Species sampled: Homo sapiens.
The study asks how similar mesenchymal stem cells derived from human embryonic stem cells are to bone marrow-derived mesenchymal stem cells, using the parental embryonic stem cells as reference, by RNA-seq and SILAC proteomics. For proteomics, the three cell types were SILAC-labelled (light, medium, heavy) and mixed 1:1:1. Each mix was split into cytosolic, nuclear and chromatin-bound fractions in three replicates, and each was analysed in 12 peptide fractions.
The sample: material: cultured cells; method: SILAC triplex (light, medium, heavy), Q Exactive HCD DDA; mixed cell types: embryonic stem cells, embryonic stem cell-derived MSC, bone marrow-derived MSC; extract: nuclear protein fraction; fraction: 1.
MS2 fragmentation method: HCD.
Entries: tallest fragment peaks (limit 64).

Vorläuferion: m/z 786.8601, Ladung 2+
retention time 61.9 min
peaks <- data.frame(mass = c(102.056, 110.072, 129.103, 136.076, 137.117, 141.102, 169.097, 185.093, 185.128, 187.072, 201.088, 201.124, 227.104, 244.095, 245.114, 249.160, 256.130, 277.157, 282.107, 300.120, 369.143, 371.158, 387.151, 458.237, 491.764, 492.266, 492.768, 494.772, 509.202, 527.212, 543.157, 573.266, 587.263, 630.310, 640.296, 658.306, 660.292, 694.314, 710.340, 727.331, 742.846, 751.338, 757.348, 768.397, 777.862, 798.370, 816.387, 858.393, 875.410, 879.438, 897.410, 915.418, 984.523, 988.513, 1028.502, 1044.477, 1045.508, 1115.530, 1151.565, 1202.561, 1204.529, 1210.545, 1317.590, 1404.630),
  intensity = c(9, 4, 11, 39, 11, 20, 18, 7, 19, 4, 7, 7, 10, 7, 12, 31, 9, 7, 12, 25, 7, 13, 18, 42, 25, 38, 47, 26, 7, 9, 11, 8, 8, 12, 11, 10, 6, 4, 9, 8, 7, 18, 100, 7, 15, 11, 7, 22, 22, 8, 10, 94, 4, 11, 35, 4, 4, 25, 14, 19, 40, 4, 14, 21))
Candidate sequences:
#1 APSDSSLGTPSDGRPE (prob. 0.99)
Modified residues: none
Calculated mass: 1571.7063 Da
Matched intensity: 59%
Species: Homo sapiens
Neutral mass: 1571.706 Da
Assignments:
102.056,imm E
141.102,a2
169.097,b2
185.093,internal PS
201.124,internal SL
227.104,y2-18
245.114,y2
256.130,b3
282.107,internal PSD-18
300.120,internal PSD
371.158,b4
387.151,internal PSDS
458.237,y4
527.212,b6-18
573.266,y5
630.310,a7
640.296,b7-18
658.306,b7
660.292,y6
694.314,y14-17^2
751.338,y15^2
757.348,y7
777.862,parent-18^2
798.370,b9-18
816.387,b9
858.393,y8
897.410,y9-18
915.418,y9
1028.502,y10
1115.530,y11
1202.561,y12
1317.590,y13
1404.630,y14